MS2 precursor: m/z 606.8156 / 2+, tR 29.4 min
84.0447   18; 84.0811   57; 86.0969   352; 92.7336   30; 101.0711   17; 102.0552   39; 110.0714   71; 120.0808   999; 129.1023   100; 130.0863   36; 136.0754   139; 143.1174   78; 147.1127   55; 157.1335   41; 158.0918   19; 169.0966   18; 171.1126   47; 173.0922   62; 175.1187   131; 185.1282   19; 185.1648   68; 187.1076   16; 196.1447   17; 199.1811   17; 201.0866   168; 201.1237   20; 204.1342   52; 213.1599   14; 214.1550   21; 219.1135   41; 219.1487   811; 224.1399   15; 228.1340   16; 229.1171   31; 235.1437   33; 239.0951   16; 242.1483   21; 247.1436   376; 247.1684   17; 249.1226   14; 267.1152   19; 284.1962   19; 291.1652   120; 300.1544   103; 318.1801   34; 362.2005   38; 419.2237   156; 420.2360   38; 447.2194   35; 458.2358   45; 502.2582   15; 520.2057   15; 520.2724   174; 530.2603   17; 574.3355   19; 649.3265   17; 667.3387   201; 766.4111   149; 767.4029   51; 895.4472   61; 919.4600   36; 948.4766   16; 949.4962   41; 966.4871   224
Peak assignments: y1 +K 147.1127; y2 +G 204.1342; y3 +S 291.1652; y4 +A 362.2005; y5 +G 419.2237; y6 +T 520.2724; y7 +F 667.3387; y8 +V 766.4111; y9 +E 895.4472; y10 +A 966.4871; b2 +FV 247.1436; b3 +A 318.1801; b4 +E 447.2194; y1-H2O 129.1023; y1-NH3 130.0863; y2-NH3 187.1076; y6-H2O 502.2582; y7-H2O 649.3265; y10-H2O 948.4766; a2 219.1487; internal VA-CO 143.1174; internal VA 171.1126; internal AE-CO 173.0922; internal AE 201.0866; internal EV-CO 201.1237; internal EV 229.1171; internal FT 249.1226; internal VAE 300.1544; Imm-E-H2O 84.0447; Imm-K-NH3 84.0811; Imm-E 102.0552; Imm-F 120.0808
Peptide matches:
1) FVAEVFTGASGK, 0.99
Monoisotopic mass: 1211.6186 Da
Precursor mass error: -1.6 ppm
Intensity explained: 75%
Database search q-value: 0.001
Precursor neutral mass: 1211.617 Da

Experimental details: The proteins were cleaved with trypsin. Instrument of acquisition: Q Exactive.